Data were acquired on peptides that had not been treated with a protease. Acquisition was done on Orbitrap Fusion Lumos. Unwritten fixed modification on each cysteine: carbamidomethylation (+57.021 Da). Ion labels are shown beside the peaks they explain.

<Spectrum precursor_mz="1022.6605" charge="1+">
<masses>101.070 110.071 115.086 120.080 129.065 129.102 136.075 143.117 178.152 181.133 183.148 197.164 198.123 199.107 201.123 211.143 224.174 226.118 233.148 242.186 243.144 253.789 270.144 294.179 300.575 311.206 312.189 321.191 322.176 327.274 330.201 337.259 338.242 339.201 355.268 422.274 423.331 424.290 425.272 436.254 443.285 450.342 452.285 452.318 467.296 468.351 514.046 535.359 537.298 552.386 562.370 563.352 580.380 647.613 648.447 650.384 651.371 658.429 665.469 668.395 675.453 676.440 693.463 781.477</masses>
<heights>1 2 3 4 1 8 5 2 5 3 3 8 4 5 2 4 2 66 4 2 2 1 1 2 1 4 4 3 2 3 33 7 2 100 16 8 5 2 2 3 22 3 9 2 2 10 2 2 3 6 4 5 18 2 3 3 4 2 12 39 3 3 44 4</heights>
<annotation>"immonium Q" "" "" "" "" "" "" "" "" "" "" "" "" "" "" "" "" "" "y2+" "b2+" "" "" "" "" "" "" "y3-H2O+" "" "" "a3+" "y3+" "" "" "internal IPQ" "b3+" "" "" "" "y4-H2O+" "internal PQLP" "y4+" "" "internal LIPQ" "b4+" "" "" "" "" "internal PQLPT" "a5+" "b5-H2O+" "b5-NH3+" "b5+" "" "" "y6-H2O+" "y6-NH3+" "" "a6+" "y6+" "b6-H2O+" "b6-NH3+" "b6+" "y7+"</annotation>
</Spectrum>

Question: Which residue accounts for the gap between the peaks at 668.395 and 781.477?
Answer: The spacing comes out at 113.082. That corresponds to leucine or isoleucine (L/I), residue mass 113.084.

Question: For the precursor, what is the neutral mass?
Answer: In daltons, 1021.653, from (m/z − 1.00728) × 1.

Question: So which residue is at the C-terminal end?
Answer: Leucine or isoleucine, written L/I.

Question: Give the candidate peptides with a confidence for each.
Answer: KLIPQLPTL [high, 99%]